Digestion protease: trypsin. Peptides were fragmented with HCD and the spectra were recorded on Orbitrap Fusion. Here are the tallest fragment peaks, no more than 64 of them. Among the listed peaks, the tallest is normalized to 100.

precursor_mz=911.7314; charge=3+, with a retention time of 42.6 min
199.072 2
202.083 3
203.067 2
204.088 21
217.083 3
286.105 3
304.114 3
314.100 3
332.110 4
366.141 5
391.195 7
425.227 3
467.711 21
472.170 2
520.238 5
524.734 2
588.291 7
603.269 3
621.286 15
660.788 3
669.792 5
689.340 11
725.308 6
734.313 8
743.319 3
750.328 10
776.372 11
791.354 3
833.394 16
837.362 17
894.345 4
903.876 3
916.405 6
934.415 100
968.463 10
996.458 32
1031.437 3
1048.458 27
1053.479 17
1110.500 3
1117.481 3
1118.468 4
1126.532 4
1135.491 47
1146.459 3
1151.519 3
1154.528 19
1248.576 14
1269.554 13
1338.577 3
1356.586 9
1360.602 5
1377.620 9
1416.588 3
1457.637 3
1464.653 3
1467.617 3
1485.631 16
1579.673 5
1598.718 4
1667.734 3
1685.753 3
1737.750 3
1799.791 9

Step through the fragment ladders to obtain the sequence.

For precursor m/z 911.7314 and charge 3+: neutral mass 2732.172 Da.

y series read C-terminus first; origin at water plus a proton (19.018):
y ion 391.195: +372.177 = a gap consistent with W + W
y ion 520.238: +129.043 = E
y ion 621.286: +101.048 = T
y ion 750.328: +129.042 = E
y ion 837.362: +87.034 = S
y ion 934.415: +97.053 = P
y ion 1048.458: +114.043 = N
y ion 1135.491: +87.033 = S
y ion 1248.576: +113.085 = L/I
y ion 1377.620: +129.044 = E
y ion 1464.653: +87.033 = S
y ion 1579.673: +115.020 = a gap consistent with D
y ion 1737.750: +158.077 = a gap that may be A + S, or G + T (this step gives no order)
Mass difference, last y ion to MH+: 995.43 = a stretch that the mass alone does not identify

b series (read from the N-terminus; start 1.007, a proton):
b ion 425.227: +424.220 = a stretch that the mass alone does not identify
b ion 588.291: +163.064 = Y
b ion 689.340: +101.049 = T
b ion 776.372: +87.032 = S
b ion 833.394: +57.022 = G
b ion 996.458: +163.064 = Y
b ion 1053.479: +57.021 = G
b ion 1154.528: +101.049 = T
b ion 1269.554: +115.026 = a gap consistent with D
b ion 1356.586: +87.032 = S
b ion 1485.631: +129.045 = E
b ion 1598.718: +113.087 = L/I
b ion 1685.753: +87.035 = S
b ion 1799.791: +114.038 = N

The steps fix <gap 424.220>YTSGYGT<gap 115.026>SELSNPSETE<gap 372.177>, where a mass stands for residues that they leave open. I and L are not distinguished.

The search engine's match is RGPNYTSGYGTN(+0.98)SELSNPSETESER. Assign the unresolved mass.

424.220: RGPN, 424.218 by calculation
115.026: N(+0.98), 115.027 by calculation
372.177: SER, 372.176 by calculation
Peptide mass: 2732.180 Da (calculated).

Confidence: 0.99
Fragment assignments: int TN(+0.98)-H2O at 199.07, int SN at 202.08, int N(+0.98)S at 203.07, int TN(+0.98) at 217.08, int TN(+0.98)S-H2O at 286.11, int TN(+0.98)S at 304.11, int N(+0.98)SE-H2O at 314.10, int N(+0.98)SE at 332.11, y3 at 391.20, b4 at 425.23, y8(2+) at 467.71, y4 at 520.24, y9(2+) at 524.73, b5 at 588.29, y5 at 621.29, b13-H2O(2+) at 669.79, b6 at 689.34, b14-H2O(2+) at 734.31, b14(2+) at 743.32, y6 at 750.33, b7 at 776.37, b15-NH3(2+) at 791.35, b8 at 833.39, y7 at 837.36, y8-H2O at 916.41, y8 at 934.42, a9 at 968.46, b9 at 996.46, y9-NH3 at 1031.44, y9 at 1048.46, b10 at 1053.48, y10-H2O at 1117.48, y10-NH3 at 1118.47, a11 at 1126.53, y10 at 1135.49, b11 at 1154.53, y11 at 1248.58, b12 at 1269.55, b13-H2O at 1338.58, b13 at 1356.59, y12-NH3 at 1360.60, y12 at 1377.62, a14 at 1457.64, y13 at 1464.65, b14-H2O at 1467.62, b14 at 1485.63, y14 at 1579.67, b15 at 1598.72, b16-H2O at 1667.73, b16 at 1685.75, y16 at 1737.75, b17 at 1799.79